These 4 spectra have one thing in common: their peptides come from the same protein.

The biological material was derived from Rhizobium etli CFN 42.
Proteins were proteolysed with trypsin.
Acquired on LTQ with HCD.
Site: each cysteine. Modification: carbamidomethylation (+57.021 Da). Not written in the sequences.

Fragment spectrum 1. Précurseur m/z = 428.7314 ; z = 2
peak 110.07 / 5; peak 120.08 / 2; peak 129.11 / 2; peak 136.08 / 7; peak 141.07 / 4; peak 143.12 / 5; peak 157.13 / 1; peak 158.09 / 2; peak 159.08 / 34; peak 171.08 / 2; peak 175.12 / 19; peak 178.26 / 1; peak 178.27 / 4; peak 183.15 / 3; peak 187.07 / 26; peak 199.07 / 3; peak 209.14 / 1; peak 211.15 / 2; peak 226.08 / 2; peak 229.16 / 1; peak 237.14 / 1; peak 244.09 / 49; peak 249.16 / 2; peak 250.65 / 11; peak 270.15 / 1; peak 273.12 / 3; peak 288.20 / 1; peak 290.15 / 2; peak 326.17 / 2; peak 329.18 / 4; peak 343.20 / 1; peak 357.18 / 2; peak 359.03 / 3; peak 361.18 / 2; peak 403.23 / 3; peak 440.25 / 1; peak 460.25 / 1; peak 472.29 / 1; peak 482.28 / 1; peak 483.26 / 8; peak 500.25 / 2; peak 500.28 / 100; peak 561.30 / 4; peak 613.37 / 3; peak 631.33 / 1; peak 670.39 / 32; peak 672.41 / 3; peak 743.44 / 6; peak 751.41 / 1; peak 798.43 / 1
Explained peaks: 175.12 is y1 | 290.15 is y2 | 403.23 is y3 | 500.28 is y4 | 250.65 is y4^2 | 613.37 is y5 | 670.39 is y6 | 187.07 is b2 | 244.09 is b3 | 357.18 is b4 | 158.09 is y1-NH3 | 273.12 is y2-NH3 | 482.28 is y4-H2O | 483.26 is y4-NH3 | 226.08 is b3-H2O | 159.08 is a2 | 329.18 is a4 | 183.15 is int LP-CO | 211.15 is int LP | 326.17 is int PLD
ID: DAGLPLDR
Conf.: almost certain, 99%

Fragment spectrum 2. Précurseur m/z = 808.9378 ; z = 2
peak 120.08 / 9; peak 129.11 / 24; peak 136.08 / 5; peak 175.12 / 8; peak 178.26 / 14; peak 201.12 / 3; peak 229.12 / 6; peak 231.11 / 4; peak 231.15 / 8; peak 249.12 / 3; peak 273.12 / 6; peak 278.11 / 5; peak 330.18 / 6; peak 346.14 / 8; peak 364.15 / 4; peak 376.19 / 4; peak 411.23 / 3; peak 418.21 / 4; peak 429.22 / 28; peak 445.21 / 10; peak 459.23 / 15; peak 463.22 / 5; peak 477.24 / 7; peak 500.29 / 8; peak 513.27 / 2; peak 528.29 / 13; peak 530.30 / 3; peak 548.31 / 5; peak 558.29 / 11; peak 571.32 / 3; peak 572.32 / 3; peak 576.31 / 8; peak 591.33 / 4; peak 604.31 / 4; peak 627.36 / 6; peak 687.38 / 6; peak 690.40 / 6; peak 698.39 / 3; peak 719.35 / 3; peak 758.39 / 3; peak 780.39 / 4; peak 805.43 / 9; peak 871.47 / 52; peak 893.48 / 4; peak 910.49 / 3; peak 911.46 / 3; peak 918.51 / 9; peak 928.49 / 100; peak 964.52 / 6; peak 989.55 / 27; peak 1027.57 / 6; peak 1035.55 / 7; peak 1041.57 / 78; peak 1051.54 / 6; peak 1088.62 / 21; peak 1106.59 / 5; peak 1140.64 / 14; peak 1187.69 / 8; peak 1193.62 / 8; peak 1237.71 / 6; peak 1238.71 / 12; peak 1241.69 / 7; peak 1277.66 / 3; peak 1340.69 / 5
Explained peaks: 175.12 is y1 | 604.31 is y5 | 871.47 is y8 | 928.49 is y9 | 1041.57 is y10 | 1140.64 is y11 | 1241.69 is y12 | 229.12 is b2 | 376.19 is b3 | 477.24 is b4 | 576.31 is b5 | 911.46 is y9-NH3 | 459.23 is b4-H2O | 558.29 is b5-H2O | 201.12 is a2 | 548.31 is a5 | 231.11 is int FT-H2O | 249.12 is int FT | 346.14 is int DFT-H2O | 364.15 is int DFT | 463.22 is int DFTV | 120.08 is Imm-F
ID: LDFTVIGPAVNEVSR
Conf.: almost certain, 99%
Probable second peptide in the scan: YNFSAAALYEEAIR [z=2] - 278.11 is b2 | 780.39 is y6 | 893.48 is y7 | 964.52 is y8 | 1035.55 is y9 | 1106.59 is y10 | 1193.62 is y11 | 1340.69 is y12

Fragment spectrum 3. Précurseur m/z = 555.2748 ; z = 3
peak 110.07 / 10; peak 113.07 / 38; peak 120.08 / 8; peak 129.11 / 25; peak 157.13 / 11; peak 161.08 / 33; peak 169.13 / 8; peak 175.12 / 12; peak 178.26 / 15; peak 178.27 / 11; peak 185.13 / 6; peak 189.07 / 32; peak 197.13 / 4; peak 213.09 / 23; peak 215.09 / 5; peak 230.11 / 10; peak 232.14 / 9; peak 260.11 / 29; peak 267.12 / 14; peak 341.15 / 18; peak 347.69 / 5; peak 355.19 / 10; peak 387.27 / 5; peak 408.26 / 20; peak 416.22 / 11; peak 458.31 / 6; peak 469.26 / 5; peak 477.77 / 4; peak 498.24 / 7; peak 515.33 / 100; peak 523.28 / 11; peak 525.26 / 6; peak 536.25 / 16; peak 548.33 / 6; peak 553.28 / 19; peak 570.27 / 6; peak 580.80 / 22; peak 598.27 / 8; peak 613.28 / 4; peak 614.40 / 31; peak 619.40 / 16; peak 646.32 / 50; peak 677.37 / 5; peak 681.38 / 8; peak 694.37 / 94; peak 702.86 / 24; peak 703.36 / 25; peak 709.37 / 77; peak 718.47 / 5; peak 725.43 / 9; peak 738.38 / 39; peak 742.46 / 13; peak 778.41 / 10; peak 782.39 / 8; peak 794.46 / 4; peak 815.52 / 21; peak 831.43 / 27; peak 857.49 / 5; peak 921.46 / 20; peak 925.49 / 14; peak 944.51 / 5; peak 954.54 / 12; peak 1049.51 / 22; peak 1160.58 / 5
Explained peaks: 175.12 is y1 | 232.14 is y2 | 498.24 is y4 | 694.37 is y6 | 347.69 is y6^2 | 831.43 is y7 | 416.22 is y7^2 | 944.51 is y8 | 523.28 is y9^2 | 1160.58 is y10 | 580.80 is y10^2 | 646.32 is y11^2 | 702.86 is y12^2 | 738.38 is y13^2 | 189.07 is b2 | 260.11 is b3 | 161.08 is a2 | 110.07 is Imm-H | 703.36 is y12^2 M+1
ID: GMALMDTLHPVHEGR
Conf.: almost certain, 99%

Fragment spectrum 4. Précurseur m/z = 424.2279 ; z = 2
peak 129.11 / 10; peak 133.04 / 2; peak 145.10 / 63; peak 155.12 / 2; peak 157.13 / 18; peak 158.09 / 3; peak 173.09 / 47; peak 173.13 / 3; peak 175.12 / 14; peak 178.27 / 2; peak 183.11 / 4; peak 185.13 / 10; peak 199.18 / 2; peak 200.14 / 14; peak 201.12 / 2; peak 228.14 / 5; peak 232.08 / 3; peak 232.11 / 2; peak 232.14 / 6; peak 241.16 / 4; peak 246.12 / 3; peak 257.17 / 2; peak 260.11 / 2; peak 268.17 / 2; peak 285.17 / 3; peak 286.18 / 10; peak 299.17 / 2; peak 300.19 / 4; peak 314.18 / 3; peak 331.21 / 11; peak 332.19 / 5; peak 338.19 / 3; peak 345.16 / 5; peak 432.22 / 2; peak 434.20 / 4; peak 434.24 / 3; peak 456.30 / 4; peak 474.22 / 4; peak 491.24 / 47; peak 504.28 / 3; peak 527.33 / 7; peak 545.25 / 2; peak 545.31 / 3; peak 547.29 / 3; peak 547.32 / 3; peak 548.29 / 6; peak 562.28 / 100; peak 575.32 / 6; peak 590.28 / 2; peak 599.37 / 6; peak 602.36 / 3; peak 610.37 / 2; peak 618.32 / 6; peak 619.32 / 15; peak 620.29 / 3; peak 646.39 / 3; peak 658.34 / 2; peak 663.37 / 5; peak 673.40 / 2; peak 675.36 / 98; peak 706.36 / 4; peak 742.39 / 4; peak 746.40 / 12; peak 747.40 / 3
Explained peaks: 175.12 is y1 | 232.14 is y2 | 331.21 is y3 | 491.24 is y4 | 246.12 is y4^2 | 562.28 is y5 | 675.36 is y6 | 338.19 is y6^2 | 746.40 is y7 | 173.09 is b2 | 286.18 is b3 | 158.09 is y1-NH3 | 314.18 is y3-NH3 | 474.22 is y4-NH3 | 545.25 is y5-NH3 | 658.34 is y6-NH3 | 268.17 is b3-H2O | 145.10 is a2 | 157.13 is int AL-CO | 185.13 is int AL | 232.08 is int AC | 232.11 is int CV-CO | 260.11 is int CV | 345.16 is int LAC | 133.04 is Imm-C(cam)
ID: TALACVGR
Conf.: almost certain, 99%

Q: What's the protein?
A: Adenylate cyclase protein (cyaG1, Q2K3Y1).

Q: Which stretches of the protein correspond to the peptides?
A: DAGLPLDR (36-43), GMALMDTLHPVHEGR (44-58), LDFTVIGPAVNEVSR (334-348), TALACVGR (376-383).

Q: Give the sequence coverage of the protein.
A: The peptides cover 46 of the 405 residues, i.e. 11%.